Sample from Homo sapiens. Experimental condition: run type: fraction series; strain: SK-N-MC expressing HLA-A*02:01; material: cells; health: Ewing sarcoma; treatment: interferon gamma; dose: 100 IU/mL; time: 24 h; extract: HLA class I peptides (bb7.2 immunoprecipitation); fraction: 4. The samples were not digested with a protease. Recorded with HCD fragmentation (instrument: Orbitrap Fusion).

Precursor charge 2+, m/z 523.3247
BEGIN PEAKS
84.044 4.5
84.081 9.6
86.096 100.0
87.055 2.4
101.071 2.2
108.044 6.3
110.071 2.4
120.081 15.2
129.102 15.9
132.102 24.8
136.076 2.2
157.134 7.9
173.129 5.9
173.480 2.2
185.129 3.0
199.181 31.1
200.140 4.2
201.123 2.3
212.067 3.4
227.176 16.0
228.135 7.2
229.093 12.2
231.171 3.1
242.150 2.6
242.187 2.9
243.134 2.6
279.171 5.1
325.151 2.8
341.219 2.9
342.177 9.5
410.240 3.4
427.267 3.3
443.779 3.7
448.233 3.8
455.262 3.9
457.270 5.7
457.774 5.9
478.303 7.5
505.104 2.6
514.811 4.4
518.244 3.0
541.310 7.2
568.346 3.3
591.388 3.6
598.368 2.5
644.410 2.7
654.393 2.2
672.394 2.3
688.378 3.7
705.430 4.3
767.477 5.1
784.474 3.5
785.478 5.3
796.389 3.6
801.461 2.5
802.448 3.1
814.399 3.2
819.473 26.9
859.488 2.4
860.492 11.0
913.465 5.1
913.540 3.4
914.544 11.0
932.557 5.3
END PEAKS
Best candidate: ILNNLKAFL, near certain, 99%
Theoretical neutral mass: 1044.6332 Da
Error: +1.6 ppm
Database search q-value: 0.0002
Protein match: F-box only protein 21 (FBXO21, O94952)
Protein positions: 178-186
Organism: Homo sapiens
Observed mass: 1044.635 Da
Peak annotations:
* 132.102 = y1
* 279.171 = y2
* 478.303 = y4
* 591.388 = y5
* 705.430 = y6
* 819.473 = y7
* 410.240 = y7^2
* 932.557 = y8
* 227.176 = b2
* 341.219 = b3
* 455.262 = b4
* 568.346 = b5
* 767.477 = b7
* 914.544 = b8
* 457.774 = b8^2
* 802.448 = y7-NH3
* 199.181 = a2
* 427.267 = a4
* 514.811 = p-NH3^2
* 200.140 = KA internal
* 228.135 = LN internal
* 229.093 = NN internal
* 242.187 = LK internal
* 342.177 = LNN internal
* 84.081 = Imm-K-NH3
* 86.096 = Imm-L/I
* 87.055 = Imm-N
* 120.081 = Imm-F